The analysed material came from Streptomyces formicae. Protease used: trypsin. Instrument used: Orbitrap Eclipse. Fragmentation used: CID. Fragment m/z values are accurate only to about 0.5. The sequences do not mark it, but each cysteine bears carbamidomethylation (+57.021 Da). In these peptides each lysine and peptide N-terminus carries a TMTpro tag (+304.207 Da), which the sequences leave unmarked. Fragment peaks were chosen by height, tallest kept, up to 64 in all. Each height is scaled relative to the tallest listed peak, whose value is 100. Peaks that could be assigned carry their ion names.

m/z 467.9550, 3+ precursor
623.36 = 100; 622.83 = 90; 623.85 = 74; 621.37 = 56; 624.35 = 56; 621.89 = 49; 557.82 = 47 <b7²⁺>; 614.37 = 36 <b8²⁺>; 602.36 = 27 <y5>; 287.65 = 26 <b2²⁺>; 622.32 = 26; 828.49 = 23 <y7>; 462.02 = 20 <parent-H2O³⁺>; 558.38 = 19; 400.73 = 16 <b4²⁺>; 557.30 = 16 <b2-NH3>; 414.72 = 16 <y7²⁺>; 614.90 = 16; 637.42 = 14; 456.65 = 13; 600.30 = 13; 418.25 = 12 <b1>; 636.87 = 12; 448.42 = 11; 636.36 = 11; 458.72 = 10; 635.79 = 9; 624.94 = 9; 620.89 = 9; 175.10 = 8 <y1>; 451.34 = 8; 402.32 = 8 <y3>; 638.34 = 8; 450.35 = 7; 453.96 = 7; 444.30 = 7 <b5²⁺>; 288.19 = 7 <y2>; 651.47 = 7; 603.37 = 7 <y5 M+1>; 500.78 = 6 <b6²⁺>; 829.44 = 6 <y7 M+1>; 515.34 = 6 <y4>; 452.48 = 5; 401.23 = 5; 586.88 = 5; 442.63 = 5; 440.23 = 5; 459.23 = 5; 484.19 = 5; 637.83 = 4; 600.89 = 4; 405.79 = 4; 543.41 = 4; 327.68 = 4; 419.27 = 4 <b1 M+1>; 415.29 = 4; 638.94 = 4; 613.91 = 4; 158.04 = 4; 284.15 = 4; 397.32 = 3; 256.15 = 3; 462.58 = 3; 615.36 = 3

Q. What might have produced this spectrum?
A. LRPESINLR
Match confidence: very high

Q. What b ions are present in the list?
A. b1, b2, b4, b5, b6, b7 and b8.